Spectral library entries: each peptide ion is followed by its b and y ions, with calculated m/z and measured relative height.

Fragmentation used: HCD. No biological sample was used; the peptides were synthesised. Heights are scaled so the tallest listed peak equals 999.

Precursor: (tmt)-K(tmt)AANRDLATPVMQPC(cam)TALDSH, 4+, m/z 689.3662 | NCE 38
156.077, 999 <y1> / 243.109, 470 <y2> / 294.218, 30 <b1^2> / 329.736, 10 <b2^2> / 358.136, 270 <y3> / 372.229, 100 <b6^3> / 402.171, 30 <y7^2> / 409.924, 20 <b7^3> / 422.276, 20 <b4^2> / 433.603, 40 <b8^3> /
450.698, 100 <y8^2> / 467.286, 230 <b9^3> / 471.220, 200 <y4> / 499.637, 260 <b10^3> / 532.659, 280 <b11^3> / 542.257, 140 <y5> / 557.840, 210 <b6^2> / 576.339, 60 <b12^3> / 587.428, 60 <b1> / 614.382, 70 <b7^2> /
619.026, 50 <b13^3> / 643.305, 150 <y6> / 649.901, 170 <b8^2> / 700.425, 380 <b9^2> / 748.951, 130 <b10^2> / 798.485, 490 <b11^2> / 803.335, 70 <y7> / 864.006, 160 <b12^2> / 900.388, 210 <y8> / 928.035, 60 <b13^2> /
1399.842, 20 <b9>

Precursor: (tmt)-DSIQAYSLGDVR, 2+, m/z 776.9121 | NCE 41
175.119, 310 <y1> / 274.187, 999 <y2> / 345.197, 200 <b1> / 389.214, 10 <y3> / 432.229, 250 <b2> / 446.236, 10 <y4> / 545.313, 170 <b3> / 559.320, 10 <y5> / 646.352, 30 <y6> / 673.372, 290 <b4> /
744.409, 200 <b5> / 809.415, 30 <y7> / 880.452, 40 <y8> / 907.472, 60 <b6> / 994.504, 40 <b7> / 1008.511, 20 <y9> / 1121.595, 10 <y10> / 1208.627, 60 <y11> / 1279.637, 20 <b10>

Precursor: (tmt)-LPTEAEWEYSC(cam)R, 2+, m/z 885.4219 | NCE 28
175.119, 50 <y1> / 343.254, 999 <b1> / 422.182, 40 <y3> / 440.307, 20 <b2> / 541.355, 20 <b3> / 585.245, 140 <y4> / 670.397, 100 <b4> / 714.288, 150 <y5> / 741.434, 40 <b5> / 870.477, 150 <b6> /
900.367, 130 <y6> / 1029.409, 40 <y7> / 1056.556, 30 <b7> / 1100.447, 70 <y8> / 1185.599, 110 <b8> / 1229.489, 20 <y9> / 1330.537, 20 <y10> / 1348.662, 30 <b9> / 1427.590, 799 <y11>

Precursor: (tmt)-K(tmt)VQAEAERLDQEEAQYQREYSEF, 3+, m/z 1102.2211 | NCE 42
166.086, 170 <y1> / 294.218, 140 <b1^2> / 343.752, 60 <b2^2> / 407.781, 430 <b3^2> / 443.300, 180 <b4^2> / 507.821, 629 <b5^2> / 543.340, 450 <b6^2> / 587.428, 789 <b1> / 607.861, 270 <b7^2> / 685.911, 200 <b8^2> /
686.497, 170 <b2> / 742.453, 80 <b9^2> / 799.967, 999 <b10^2> / 814.555, 330 <b3> / 830.368, 170 <y6> / 885.592, 140 <b4> / 928.518, 230 <b12^2> / 958.427, 100 <y7> / 993.039, 410 <b13^2> / 1014.635, 310 <b5> /
1028.557, 160 <b14^2> / 1085.672, 150 <b6> / 1092.587, 250 <b15^2> / 1121.490, 120 <y8> / 1214.714, 200 <b7> / 1249.548, 90 <y9> / 1320.585, 270 <y10> / 1449.628, 150 <y11> / 1706.729, 90 <y13>

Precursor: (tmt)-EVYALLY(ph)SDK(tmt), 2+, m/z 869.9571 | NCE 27
359.213, 330 <b1> / 376.276, 999 <y1> / 458.281, 410 <b2> / 491.303, 60 <y2> / 578.335, 150 <y3> / 621.345, 320 <b3> / 690.854, 10 <y9^2> / 692.382, 350 <b4> / 805.466, 280 <b5> / 918.550, 170 <b6> /
934.448, 220 <y5> / 1047.532, 200 <y6> / 1118.570, 160 <y7> / 1161.579, 60 <b7> / 1248.611, 10 <b8> / 1281.633, 180 <y8> / 1363.638, 270 <b9> / 1380.701, 90 <y9>

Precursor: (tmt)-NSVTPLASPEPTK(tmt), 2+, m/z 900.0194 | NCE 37
344.213, 220 <b1> / 376.276, 320 <y1> / 431.245, 460 <b2> / 477.323, 50 <y2> / 530.314, 509 <b3> / 574.376, 999 <y3> / 584.842, 10 <y9^2> / 631.361, 669 <b4> / 703.419, 50 <y4> / 728.414, 20 <b5> /
800.472, 549 <y5> / 841.498, 200 <b6> / 887.504, 290 <y6> / 912.535, 190 <b7> / 958.541, 160 <y7> / 999.567, 150 <b8> / 1071.625, 40 <y8> / 1168.677, 320 <y9> / 1225.663, 100 <b10> / 1269.725, 80 <y10> /
1368.794, 10 <y11> / 1455.826, 10 <y12>

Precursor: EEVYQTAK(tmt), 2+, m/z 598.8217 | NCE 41
259.092, 989 <b2> / 358.161, 120 <b3> / 376.276, 629 <y1> / 447.313, 569 <y2> / 548.361, 999 <y3> / 676.419, 420 <y4> / 839.482, 250 <y5>

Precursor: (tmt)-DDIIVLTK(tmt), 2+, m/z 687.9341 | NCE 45
345.197, 180 <b1> / 376.276, 200 <y1> / 460.224, 999 <b2> / 477.323, 180 <y2> / 573.308, 380 <b3> / 590.407, 140 <y3> / 686.392, 270 <b4> / 689.476, 80 <y4> / 785.461, 130 <b5> / 802.560, 30 <y5> /
898.545, 30 <b6> / 915.644, 20 <y6>

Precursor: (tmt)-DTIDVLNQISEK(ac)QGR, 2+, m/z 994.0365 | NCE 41
175.119, 180 <y1> / 232.140, 80 <y2> / 345.197, 480 <b1> / 360.199, 70 <y3> / 446.245, 340 <b2> / 530.305, 210 <y4> / 559.329, 130 <b3> / 659.347, 60 <y5> / 674.356, 999 <b4> / 746.379, 90 <y6> /
773.424, 290 <b5> / 859.463, 50 <y7> / 886.508, 120 <b6> / 987.522, 30 <y8> / 1000.551, 80 <b7> / 1101.565, 60 <y9> / 1128.610, 50 <b8> / 1214.649, 60 <y10> / 1313.717, 120 <y11> / 1428.744, 30 <y12>

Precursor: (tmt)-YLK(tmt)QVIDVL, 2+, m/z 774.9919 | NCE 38
231.170, 20 <y2> / 393.234, 70 <b1> / 496.321, 240 <b4^2> / 506.318, 30 <b2> / 545.855, 290 <b5^2> / 602.397, 150 <b6^2> / 659.910, 999 <b7^2> / 709.445, 100 <b8^2> / 863.576, 10 <b3> / 991.634, 20 <b4> /
1043.666, 20 <y7> / 1090.703, 10 <b5> / 1156.750, 10 <y8> / 1318.813, 10 <b7>

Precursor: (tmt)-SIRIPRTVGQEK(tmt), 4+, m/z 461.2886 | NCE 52
253.163, 270 <y2^2> / 293.697, 929 <b3^2> / 317.202, 829 <b1> / 318.213, 130 <b6^3> / 350.239, 150 <b4^2> / 376.276, 999 <y1> / 398.766, 80 <b5^2> / 430.286, 440 <b2> / 476.816, 50 <b6^2> / 505.318, 619 <y2> /
509.317, 30 <y11^3> / 527.340, 50 <b7^2> / 572.338, 100 <y8^2> / 586.387, 80 <b3> / 605.385, 120 <b9^2> / 633.377, 50 <y3> / 690.398, 130 <y4> / 699.471, 20 <b4> / 763.472, 30 <y11^2> / 796.524, 60 <b5>

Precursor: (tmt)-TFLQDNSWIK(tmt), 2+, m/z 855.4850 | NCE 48
331.218, 999 <b1> / 376.276, 669 <y1> / 478.286, 869 <b2> / 489.360, 280 <y2> / 591.370, 270 <b3> / 675.439, 70 <y3> / 719.429, 150 <b4> / 762.471, 80 <y4> / 834.456, 360 <b5> / 876.514, 30 <y5> /
948.499, 130 <b6> / 991.541, 40 <y6> / 1035.531, 60 <b7>

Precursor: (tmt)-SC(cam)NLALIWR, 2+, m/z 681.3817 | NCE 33
175.119, 969 <y1> / 317.202, 250 <b1> / 361.198, 210 <y2> / 477.233, 60 <b2> / 587.366, 110 <y4> / 591.276, 250 <b3> / 658.404, 190 <y5> / 704.360, 230 <b4> / 771.488, 110 <y6> / 775.397, 679 <b5> /
885.531, 150 <y7> / 888.481, 999 <b6> / 1001.565, 689 <b7> / 1045.561, 210 <y8> / 1187.644, 140 <b8>